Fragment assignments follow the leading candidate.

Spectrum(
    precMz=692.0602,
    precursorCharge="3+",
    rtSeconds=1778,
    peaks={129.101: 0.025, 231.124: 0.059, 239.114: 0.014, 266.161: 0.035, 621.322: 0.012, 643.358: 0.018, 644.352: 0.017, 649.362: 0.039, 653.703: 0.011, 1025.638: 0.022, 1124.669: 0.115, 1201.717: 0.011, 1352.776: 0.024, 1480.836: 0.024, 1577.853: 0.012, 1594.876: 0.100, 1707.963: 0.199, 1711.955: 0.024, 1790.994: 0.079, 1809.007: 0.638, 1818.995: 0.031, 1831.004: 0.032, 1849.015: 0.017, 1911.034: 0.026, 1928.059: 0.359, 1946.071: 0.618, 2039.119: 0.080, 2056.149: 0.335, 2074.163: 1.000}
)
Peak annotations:
  239.114 internal-HT
  266.161 b2
  649.362 y16^3
  1124.669 y9
  1352.776 y11
  1480.836 y12
  1577.853 y13-NH3
  1594.876 y13
  1707.963 y14
  1790.994 y15-H2O
  1809.007 y15
  1928.059 y16-H2O
  1946.071 y16
  2074.163 parent
Best candidate: KHTLNQIDSVKVWPRRP
Assignment confidence: 90%
Modifications: none; Elemental formula: C93H152N30O24; Explained intensity: 82%; Species: Bos taurus; Precursor neutral mass: 2073.159 Da; Stretches of unproven order: I7-D8, S9-P17

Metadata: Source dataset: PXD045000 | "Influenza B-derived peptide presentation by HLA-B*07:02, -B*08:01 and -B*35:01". Sample species: Homo sapiens. The sample: strain: C1R.B*07:02; material: B-lymphoblastoid cells; genotype: transfected with HLA-B*07:02; treatment: uninfected; extract: HLA class I peptides immunopurified with W6/32 antibody; fraction: pool 7. There was no protease digestion in this experiment. These spectra were measured on Q Exactive.